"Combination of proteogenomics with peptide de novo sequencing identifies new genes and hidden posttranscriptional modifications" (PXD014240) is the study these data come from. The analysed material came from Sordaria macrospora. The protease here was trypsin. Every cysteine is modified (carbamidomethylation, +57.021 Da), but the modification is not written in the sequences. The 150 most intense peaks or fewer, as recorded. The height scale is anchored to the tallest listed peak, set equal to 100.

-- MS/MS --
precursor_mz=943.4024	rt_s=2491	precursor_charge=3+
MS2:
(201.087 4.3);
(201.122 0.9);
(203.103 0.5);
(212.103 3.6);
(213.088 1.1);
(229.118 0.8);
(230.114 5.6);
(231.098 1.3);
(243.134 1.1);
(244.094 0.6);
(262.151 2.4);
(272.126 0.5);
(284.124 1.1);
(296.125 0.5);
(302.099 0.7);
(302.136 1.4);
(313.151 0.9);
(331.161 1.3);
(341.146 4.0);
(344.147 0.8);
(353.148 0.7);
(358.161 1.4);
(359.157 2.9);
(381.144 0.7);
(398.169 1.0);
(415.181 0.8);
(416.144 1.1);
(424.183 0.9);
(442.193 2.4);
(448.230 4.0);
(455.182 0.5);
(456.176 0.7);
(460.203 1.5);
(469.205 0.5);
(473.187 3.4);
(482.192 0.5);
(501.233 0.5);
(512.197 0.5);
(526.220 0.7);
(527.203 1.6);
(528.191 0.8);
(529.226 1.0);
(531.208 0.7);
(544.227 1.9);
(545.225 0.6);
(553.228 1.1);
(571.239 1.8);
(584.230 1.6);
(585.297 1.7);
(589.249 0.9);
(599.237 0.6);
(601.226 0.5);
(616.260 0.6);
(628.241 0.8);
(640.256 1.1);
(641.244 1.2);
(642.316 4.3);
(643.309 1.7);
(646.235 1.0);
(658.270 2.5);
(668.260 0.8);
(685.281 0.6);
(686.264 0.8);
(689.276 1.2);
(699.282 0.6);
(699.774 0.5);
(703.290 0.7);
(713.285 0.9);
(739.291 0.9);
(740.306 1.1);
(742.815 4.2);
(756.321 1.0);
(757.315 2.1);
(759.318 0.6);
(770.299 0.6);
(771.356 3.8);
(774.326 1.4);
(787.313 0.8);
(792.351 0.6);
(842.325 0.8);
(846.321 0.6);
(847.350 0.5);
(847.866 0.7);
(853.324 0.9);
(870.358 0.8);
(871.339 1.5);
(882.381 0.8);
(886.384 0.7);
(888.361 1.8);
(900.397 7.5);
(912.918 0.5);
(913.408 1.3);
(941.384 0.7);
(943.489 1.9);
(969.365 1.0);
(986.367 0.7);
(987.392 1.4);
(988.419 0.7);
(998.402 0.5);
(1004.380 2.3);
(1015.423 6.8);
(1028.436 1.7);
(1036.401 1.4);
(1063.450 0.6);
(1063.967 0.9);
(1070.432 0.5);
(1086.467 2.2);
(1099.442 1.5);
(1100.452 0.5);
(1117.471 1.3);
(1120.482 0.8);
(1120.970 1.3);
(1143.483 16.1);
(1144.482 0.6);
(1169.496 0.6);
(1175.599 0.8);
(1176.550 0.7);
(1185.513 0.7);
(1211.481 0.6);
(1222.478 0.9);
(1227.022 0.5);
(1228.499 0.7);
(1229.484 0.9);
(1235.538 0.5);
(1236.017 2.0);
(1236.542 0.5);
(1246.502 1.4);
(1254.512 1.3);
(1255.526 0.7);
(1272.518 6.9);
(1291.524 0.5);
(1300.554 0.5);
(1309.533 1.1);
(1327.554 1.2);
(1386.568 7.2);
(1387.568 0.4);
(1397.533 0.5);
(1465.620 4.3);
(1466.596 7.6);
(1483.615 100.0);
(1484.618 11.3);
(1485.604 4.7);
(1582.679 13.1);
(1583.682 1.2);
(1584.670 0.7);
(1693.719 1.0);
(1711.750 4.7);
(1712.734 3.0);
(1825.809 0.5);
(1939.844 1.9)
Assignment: SAAETENADDIEVPNEGADEEGHWSR (very high)
Precursor mass error: +1.7 ppm
Cleavages seen: 23 of 25
Protein: Translation machinery-associated protein 20 (SMACR_03761, A0A8S8ZH57)
Location: 137-162
Observed mass: 2827.185 Da
Peak identities:
* 1483.615 = y13
* 1143.483 = y10
* 1582.679 = y14
* 1484.618 = y13 isotope
* 1466.596 = y13-NH3
* 900.397 = y7
* 1386.568 = y12
* 1272.518 = y11
* 1015.423 = y8
* 230.114 = b3
* 1711.750 = y15
* 201.087 = int(AE)
* 642.316 = y5
* 1465.620 = y13-H2O
* 448.230 = y3
* 341.146 = b4-H2O
* 771.356 = y6
* 212.103 = b3-H2O
* 473.187 = int(DDIE)
* 359.157 = b4
* 262.151 = y2
* 442.193 = b5-H2O
* 1004.380 = b10
* 1086.467 = y9
* 1939.844 = y17
* 571.239 = b6-H2O
* 585.297 = y4
* 584.230 = int(PNEGAD)
* 460.203 = b5
* 871.339 = b9-H2O
* 1099.442 = b11-H2O
* 774.326 = b8
* 302.136 = int(AET)
* 1246.502 = b12
* 358.161 = int(DIE)
* 331.161 = a4
* 231.098 = int(ET)
* 1254.512 = y11-H2O
* 1117.471 = b11
* 1327.554 = b25++
* 1583.682 = y14 isotope
* 416.144 = int(NADD)
* 243.134 = int(IE)
* 284.124 = int(AET-H2O)
* 213.088 = int(ET-H2O)
* 398.169 = int(PNEG)
* 1693.719 = y15-H2O
* 756.321 = b8-H2O
* 201.122 = int(DI-CO)
* 589.249 = b6
* 313.151 = y5-NH3++
* 1229.484 = b12-NH3
* 686.264 = b7-NH3
* 344.147 = int(DDI)
* 229.118 = int(DI)
* 415.181 = int(ADDI)
* 882.381 = y7-H2O
* 1120.482 = y20++
* 986.367 = b10-H2O
* 847.866 = y15-NH3++
* 1228.499 = b12-H2O
* 1255.526 = y11-H2O isotope
* 703.290 = b7
* 302.099 = int(ADD)
* 1063.450 = y19++
* 1144.482 = y10 isotope
* 685.281 = b7-H2O
* 244.094 = int(EN)
* 1227.022 = y22-NH3++
* 469.205 = int(PNEGA)
* 998.402 = y8-NH3
* 203.103 = int(ET-CO)
* 1235.538 = y22++
* 1291.524 = y23-NH3++
* 272.126 = int(AAE)
* 912.918 = y16++
* 1100.452 = b11-H2O isotope
* 1387.568 = y12 isotope